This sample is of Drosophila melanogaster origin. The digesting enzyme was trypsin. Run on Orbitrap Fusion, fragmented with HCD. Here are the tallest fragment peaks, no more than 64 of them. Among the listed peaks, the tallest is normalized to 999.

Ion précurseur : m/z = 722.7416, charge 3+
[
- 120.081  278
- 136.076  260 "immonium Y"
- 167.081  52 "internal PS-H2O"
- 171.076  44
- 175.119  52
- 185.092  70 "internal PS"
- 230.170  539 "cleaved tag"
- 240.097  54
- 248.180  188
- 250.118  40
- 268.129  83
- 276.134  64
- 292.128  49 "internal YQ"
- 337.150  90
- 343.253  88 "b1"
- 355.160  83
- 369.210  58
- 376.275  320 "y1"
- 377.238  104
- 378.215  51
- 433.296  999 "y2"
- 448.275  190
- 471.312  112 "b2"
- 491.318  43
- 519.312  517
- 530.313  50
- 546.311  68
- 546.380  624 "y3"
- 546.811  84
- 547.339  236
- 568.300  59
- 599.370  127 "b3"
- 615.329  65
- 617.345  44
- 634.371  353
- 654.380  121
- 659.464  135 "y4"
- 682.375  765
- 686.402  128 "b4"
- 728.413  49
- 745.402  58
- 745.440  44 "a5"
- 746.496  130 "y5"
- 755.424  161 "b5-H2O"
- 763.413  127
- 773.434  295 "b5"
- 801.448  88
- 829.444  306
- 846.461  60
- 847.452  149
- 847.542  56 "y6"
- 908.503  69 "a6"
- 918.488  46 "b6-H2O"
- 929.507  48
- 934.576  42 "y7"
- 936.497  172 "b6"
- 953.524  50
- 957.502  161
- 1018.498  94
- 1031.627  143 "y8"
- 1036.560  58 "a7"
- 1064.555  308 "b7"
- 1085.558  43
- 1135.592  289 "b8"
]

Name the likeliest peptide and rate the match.
[TMT6plex]-IQQSSYQAPSTSILGK[TMT6plex]
Confidence in the match: confident

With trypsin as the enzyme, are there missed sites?
Count: 0.

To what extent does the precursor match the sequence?
The calculated m/z equals 722.7439; accordingly, the error equals -3.1 ppm.

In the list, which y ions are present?
y1, y2, y3, y4, y5, y6, y7 and y8.

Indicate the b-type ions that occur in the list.
b1, b2, b3, b4, b5, b6, b7 and b8.